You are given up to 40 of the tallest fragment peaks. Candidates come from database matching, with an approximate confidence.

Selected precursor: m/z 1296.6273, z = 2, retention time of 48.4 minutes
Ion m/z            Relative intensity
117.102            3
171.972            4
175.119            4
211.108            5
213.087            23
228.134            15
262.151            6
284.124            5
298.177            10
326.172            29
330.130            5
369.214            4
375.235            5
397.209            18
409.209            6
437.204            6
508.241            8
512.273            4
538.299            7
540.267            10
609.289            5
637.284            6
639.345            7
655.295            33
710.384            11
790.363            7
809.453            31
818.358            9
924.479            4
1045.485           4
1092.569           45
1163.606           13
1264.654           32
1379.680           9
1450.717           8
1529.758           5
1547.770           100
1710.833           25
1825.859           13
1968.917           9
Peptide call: VQPDIAET[Formyl]YPETTAPADVAGYISR
Est. probability: 0.40
Other contenders: something else (confidence 0.60)
Assignments:
y1 +R 175.119
y2 +S 262.151
y3 +I 375.235
y4 +Y 538.299
y14 1450.717
y15 +P 1547.770
y16 +Y 1710.833
y18 +ET[Formyl] 1968.917
b2 +VQ 228.134
b9 1045.485
y15-H2O 1529.758
b2-NH3 211.108
internal-PAD 284.124
internal-PDI 326.172
internal-AET[Formyl] 330.130
internal-PDIA 397.209
internal-PDIAET[Formyl] 655.295

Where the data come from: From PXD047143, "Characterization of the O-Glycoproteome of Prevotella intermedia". Species: Prevotella intermedia ATCC 25611 = DSM 20706. Sample details: strain: ATCC 25611. Enzyme used for proteolysis: trypsin. Instrument: Orbitrap Fusion Lumos, HCD.